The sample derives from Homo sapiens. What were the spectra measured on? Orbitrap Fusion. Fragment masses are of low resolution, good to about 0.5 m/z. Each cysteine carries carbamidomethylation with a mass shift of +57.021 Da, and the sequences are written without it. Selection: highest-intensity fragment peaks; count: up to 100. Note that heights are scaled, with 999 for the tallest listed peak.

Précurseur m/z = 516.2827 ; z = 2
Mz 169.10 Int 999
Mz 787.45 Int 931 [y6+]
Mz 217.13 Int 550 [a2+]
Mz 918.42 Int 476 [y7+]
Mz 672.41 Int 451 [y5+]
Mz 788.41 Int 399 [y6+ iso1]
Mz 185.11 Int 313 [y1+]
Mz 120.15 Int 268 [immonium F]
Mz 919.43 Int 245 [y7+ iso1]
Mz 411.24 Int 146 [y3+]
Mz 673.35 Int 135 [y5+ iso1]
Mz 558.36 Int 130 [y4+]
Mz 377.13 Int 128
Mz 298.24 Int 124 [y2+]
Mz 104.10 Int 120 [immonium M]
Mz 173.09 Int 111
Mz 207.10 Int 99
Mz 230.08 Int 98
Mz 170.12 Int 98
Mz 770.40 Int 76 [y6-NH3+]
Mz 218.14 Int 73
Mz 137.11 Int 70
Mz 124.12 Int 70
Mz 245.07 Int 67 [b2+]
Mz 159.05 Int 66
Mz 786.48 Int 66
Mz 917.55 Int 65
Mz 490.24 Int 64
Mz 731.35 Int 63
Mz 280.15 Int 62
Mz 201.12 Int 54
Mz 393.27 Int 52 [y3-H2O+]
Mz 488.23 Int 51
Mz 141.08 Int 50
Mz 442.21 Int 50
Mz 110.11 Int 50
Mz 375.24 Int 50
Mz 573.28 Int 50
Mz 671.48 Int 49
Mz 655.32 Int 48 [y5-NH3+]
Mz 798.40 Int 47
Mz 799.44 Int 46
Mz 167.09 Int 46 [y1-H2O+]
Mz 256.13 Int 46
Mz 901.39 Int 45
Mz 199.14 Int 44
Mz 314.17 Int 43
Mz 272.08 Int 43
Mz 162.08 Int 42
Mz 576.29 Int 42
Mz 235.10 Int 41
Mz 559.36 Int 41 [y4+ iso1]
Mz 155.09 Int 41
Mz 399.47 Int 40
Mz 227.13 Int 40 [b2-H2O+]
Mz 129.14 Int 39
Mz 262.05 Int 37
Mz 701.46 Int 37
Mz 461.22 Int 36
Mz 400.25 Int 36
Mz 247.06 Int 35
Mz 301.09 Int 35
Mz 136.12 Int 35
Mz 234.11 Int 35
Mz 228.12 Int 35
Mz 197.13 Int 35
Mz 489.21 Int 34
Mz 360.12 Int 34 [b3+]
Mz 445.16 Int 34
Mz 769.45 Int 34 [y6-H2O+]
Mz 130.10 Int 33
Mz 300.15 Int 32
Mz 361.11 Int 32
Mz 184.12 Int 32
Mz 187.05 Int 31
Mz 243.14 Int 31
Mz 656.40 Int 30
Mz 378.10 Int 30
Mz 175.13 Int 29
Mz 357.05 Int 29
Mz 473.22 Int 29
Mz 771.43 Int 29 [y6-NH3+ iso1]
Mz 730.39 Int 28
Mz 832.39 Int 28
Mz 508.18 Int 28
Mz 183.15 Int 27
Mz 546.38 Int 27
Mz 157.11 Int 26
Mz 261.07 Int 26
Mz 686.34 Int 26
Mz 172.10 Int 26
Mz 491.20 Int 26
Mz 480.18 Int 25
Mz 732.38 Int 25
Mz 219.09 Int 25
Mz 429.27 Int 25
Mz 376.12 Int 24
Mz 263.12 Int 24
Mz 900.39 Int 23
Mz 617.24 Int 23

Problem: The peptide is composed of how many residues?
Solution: 8 residues long.

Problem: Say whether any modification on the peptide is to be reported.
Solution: Yes, as follows: a heavy SILAC label on R8.

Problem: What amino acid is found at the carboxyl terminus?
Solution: R, that is, arginine.

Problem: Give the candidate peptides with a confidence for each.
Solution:
#1 LMDNFLIR(+10), probability 0.99